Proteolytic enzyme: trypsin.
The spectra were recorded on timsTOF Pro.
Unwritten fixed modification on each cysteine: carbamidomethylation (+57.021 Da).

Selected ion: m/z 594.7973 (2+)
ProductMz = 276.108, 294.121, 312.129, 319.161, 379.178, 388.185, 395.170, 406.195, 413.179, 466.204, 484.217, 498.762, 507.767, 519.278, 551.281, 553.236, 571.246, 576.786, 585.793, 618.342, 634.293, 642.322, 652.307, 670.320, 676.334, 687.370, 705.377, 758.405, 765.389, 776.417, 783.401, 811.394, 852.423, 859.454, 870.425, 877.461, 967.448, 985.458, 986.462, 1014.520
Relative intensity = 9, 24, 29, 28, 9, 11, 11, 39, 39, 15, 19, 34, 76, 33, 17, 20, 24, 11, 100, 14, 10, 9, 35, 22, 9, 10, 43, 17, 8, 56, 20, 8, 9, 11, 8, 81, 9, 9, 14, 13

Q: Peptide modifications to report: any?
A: Yes. Modification entry: deamidation on N10.

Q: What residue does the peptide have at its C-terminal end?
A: K, that is, lysine.

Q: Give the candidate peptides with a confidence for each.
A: SSHTASVLSN(deam)GK
ID confidence: near certain, 99%
Alternative assignments: none in contention

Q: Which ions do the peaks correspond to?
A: y3 at 319.161, y4 at 406.195, y5 at 519.278, y6 at 618.342, y7 at 705.377, y8 at 776.417, y9 at 877.461, y10 at 1014.520, y10(2+) at 507.767, y11(2+) at 551.281, b3 at 312.129, b4 at 413.179, b5 at 484.217, b6 at 571.246, b7 at 670.320, b8 at 783.401, b9 at 870.425, b10 at 985.458, y4-18 at 388.185, y7-18 at 687.370, y8-18 at 758.405, y9-18 at 859.454, y10-18(2+) at 498.762, b3-18 at 294.121, b4-18 at 395.170, b5-18 at 466.204, b6-18 at 553.236, b7-18 at 652.307, b8-18 at 765.389, b9-18 at 852.423, b10-18 at 967.448, a7 at 642.322, parent-18(2+) at 585.793

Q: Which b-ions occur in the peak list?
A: b3, b4, b5, b6, b7, b8, b9 and b10.

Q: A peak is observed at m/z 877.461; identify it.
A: Peak at m/z 877.461, assigned y9: the last 9 residues (TASVLSNGK), charge 1+.

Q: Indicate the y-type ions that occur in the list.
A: y3, y4, y5, y6, y7, y8, y9, y10 and y11.

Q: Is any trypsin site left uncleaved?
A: There are none.